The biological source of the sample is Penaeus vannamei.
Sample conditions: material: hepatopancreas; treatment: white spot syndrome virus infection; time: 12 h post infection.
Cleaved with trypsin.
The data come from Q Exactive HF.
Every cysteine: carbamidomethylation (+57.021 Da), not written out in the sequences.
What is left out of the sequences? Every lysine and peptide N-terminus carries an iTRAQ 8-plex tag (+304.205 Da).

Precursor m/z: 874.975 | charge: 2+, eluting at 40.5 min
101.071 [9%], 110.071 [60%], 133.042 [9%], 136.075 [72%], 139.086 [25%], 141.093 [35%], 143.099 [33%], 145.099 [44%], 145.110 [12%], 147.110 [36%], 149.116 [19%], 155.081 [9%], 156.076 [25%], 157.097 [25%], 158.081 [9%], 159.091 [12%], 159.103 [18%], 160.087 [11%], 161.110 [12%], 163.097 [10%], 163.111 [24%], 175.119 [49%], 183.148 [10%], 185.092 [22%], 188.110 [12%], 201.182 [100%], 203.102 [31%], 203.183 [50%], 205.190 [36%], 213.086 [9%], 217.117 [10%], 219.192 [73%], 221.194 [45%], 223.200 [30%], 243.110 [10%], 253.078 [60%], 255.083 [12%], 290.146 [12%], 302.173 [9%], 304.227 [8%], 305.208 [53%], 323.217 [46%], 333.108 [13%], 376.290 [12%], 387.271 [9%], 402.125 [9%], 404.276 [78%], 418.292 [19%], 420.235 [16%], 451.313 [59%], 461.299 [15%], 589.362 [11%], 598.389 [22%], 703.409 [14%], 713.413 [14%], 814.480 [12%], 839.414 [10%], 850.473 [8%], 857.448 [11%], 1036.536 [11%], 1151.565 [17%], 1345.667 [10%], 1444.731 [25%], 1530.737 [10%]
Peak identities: 451.313 is y1+ +K, 598.389 is y2+ +F, 713.413 is y3+ +D, 1345.667 is y9+, 404.276 is b1+ +V, 461.299 is b2+ +G, 589.362 is b3+ +Q, 703.409 is b4+ +N, 850.473 is b5+ +F, 1036.536 is b7+ +AD, 1151.565 is b8+ +D, 376.290 is a1+, 101.071 is imm Q
Peptide matches:
1) VGQNFADDFK (0.99)
Monoisotopic mass: 1747.9355 Da | Matched intensity: 17% | Bonds covered: 8 of 9 | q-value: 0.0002 | Order not shown by the fragments: A6-D7